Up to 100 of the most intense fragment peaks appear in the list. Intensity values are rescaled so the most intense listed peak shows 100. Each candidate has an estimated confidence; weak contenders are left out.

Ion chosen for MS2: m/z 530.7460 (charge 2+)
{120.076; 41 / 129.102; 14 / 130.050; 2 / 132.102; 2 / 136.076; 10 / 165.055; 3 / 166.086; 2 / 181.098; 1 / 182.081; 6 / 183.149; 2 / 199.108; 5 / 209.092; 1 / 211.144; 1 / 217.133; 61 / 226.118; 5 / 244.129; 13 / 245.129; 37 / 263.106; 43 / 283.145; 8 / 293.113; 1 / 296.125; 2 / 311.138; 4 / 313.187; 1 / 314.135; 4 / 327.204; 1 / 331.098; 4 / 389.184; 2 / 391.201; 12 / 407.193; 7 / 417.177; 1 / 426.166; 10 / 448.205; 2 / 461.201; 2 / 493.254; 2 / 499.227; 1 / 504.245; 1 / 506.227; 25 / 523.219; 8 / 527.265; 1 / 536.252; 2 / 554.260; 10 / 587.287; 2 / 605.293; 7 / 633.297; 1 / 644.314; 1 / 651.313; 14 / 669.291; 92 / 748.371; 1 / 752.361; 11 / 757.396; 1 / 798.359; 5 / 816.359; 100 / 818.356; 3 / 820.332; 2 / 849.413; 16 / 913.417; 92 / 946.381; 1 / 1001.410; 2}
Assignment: FPFYDKPM[+15.9949] - 99%
PTMs: oxidation on M8 | Mass error: +3.7 ppm | Backbone bonds with an ion: 6 of 7 | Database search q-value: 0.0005 | Source protein: U1 small nuclear ribonucleoprotein A (SNRPA, P09012) | Precursor neutral mass: 1059.477 Da
Identified fragments: y2 = 263.11, y3 = 391.20, y4 = 506.23, y5 = 669.29, y6 = 816.36, y7 = 913.42, b2 = 245.13, y2-CH4SO = 199.11, y3-CH4SO = 327.20, y5-CH4SO = 605.29, y6-CH4SO = 752.36, y7-CH4SO = 849.41, y7-H2O++ = 448.21, a2 = 217.13, internal DK = 244.13, internal FY-CO = 283.15, internal FY = 311.14, internal YDK = 407.19, internal FYD = 426.17, internal YDKP = 504.25, internal PFYD = 523.22, internal FYDK = 554.26, internal PFYDK = 651.31, internal PFYDKP = 748.37, Y immonium = 136.08

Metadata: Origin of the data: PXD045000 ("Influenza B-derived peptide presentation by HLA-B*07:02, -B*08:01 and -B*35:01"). Species of origin: Homo sapiens. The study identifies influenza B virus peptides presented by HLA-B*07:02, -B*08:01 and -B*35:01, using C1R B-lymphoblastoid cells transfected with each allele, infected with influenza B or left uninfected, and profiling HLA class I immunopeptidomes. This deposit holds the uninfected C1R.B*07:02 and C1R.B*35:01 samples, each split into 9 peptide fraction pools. The sample: strain: C1R.B*35:01; material: B-lymphoblastoid cells; genotype: transfected with HLA-B*35:01; treatment: uninfected; extract: HLA class I peptides immunopurified with W6/32 antibody; fraction: pool 4. Sample preparation did not include digestion with a protease. MS used: Q Exactive.